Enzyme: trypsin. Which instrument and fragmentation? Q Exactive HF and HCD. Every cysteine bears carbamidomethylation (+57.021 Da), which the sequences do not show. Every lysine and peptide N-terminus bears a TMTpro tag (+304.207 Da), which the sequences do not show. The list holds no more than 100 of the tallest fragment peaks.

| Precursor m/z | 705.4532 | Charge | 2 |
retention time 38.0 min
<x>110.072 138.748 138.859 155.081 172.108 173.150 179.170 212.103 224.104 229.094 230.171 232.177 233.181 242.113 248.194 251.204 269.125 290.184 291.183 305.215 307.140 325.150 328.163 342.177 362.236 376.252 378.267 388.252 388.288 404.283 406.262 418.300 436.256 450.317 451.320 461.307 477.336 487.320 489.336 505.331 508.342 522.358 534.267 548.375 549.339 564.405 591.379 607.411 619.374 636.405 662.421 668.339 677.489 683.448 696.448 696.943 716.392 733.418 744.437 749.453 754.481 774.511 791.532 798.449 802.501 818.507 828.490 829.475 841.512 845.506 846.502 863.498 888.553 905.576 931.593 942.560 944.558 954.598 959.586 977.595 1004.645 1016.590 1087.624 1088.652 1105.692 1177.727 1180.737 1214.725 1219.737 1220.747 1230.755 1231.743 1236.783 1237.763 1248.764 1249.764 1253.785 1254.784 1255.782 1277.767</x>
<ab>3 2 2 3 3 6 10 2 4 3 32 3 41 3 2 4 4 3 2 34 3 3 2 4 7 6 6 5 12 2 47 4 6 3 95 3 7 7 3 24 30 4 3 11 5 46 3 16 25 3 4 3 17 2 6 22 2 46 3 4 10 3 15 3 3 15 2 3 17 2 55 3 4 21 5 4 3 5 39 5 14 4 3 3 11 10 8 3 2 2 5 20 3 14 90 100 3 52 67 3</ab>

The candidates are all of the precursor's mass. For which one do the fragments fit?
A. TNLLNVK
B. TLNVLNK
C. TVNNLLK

C, TVNNLLK. In terms of matched b and y ions, the counts are 4 for A, 4 for B and 12 for C.

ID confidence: high
Explained peaks:
451.320,y1
564.405,y2
677.489,y3
791.532,y4
905.576,y5
1004.645,y6
406.262,b1
505.331,b2
619.374,b3
733.418,b4
846.502,b5
959.586,b6
774.511,y4-17
888.553,y5-17
487.320,b2-18
716.392,b4-17
828.490,b5-18
829.475,b5-17
942.560,b6-17
378.267,a1
477.336,a2
591.379,a3
818.507,a5
931.593,a6
696.448,p-18^2
696.943,p-17^2
328.163,internal VNN
342.177,internal NNL
305.215,intact tag